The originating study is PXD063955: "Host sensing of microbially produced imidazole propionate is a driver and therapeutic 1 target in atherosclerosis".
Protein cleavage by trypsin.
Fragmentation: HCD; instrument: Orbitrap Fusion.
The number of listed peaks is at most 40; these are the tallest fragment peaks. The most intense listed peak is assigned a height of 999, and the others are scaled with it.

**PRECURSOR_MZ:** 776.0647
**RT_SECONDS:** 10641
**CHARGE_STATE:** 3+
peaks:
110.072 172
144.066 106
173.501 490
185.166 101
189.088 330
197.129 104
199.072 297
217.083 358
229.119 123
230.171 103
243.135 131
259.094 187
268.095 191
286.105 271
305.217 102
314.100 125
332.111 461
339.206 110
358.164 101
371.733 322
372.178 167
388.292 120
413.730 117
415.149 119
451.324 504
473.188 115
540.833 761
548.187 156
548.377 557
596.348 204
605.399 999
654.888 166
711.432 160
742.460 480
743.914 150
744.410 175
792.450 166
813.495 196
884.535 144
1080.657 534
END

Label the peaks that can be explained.
y1 = 451.324, y2 = 548.377, y3 = 605.399, y4 = 742.460, y4(2+) = 371.733, y5 = 813.495, y6 = 884.535, y8 = 1080.657, y8(2+) = 540.833, y10(2+) = 654.888, y11(2+) = 711.432, b2 = 217.083, b5 = 548.187, y9-H2O(2+) = 596.348, b2-H2O = 199.072, b3-H2O = 286.105, b4-H2O = 415.149, a2 = 189.088, int PV = 197.129, int VE = 229.119, int EL = 243.135, int EE = 259.094, int SED-H2O = 314.100, int SED = 332.111, int PVAA = 339.206, int VEE = 358.164, int EEL = 372.178, int EDVE = 473.188, imm. H = 110.072, cleaved tag = 305.217

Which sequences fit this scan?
{"DTSEDVEELVEPVAAHGPK[+304.2071]": "very strong"}

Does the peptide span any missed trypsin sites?
Zero.

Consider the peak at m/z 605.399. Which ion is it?
Ion y3 is the peak at m/z 605.399: the last 3 residues (GPK), charge 1+.

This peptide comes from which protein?
26S proteasome non-ATPase regulatory subunit 1 (Psmd1, Q3TXS7), residues 916 to 934; the same sequence is also encoded elsewhere (other genes: 1).

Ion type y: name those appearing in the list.
y1, y2, y3, y4, y5, y6, y8, y10 and y11.